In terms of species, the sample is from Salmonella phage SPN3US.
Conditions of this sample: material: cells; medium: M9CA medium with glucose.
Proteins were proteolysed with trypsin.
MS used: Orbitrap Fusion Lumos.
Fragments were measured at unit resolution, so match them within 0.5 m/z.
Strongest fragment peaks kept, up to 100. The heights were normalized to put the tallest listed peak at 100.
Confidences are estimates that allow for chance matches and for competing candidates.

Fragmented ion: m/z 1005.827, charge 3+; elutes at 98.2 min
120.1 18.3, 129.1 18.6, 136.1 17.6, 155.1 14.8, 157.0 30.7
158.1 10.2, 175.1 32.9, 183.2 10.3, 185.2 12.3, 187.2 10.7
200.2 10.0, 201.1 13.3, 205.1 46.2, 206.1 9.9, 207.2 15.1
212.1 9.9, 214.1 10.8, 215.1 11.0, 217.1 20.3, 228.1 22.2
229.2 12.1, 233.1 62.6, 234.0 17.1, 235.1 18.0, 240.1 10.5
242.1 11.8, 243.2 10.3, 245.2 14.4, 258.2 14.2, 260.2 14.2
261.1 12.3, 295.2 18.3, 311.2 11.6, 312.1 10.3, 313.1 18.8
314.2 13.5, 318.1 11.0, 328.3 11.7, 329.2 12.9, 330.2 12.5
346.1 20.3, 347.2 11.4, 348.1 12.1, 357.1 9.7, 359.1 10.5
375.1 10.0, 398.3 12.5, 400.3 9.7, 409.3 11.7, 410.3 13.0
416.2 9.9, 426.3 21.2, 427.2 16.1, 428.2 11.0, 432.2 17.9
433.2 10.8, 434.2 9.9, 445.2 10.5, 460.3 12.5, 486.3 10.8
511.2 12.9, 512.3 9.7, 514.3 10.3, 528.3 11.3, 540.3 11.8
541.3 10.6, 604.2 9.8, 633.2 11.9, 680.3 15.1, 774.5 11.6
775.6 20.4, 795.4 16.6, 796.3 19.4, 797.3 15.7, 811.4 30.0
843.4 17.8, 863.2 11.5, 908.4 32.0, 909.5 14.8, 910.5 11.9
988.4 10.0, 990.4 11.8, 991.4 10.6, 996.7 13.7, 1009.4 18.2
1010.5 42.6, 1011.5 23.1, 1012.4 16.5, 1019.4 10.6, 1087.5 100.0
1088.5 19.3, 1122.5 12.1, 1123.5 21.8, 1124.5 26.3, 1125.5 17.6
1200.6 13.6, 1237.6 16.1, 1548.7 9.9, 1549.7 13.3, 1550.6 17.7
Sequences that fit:
- FGSTLGHYGVGYGPYMQLPFYGSFTLR | 90%
PTMs: none
Explained intensity: 25%
Bond coverage: 9 of 26
Neutral mass: 3014.459 Da
Order taken from the database: F1-G2, S3-Y8, G9-V10, G11-Q17, G22-L26
Identified fragments: 120.1: F immonium, 136.1: Y immonium, 157.0: y1-H2O+, 175.1: y1+, 187.2: b2-H2O+, 205.1: b2+, 375.1: b4-H2O+, 432.2: b8++, 680.3: y6+, 843.4: y7+, 863.2: b8+, 908.4: b17++, 990.4: y8+, 1019.4: b10+, 1087.5: y9+, 1088.5: y9+ M+1, 1200.6: y10+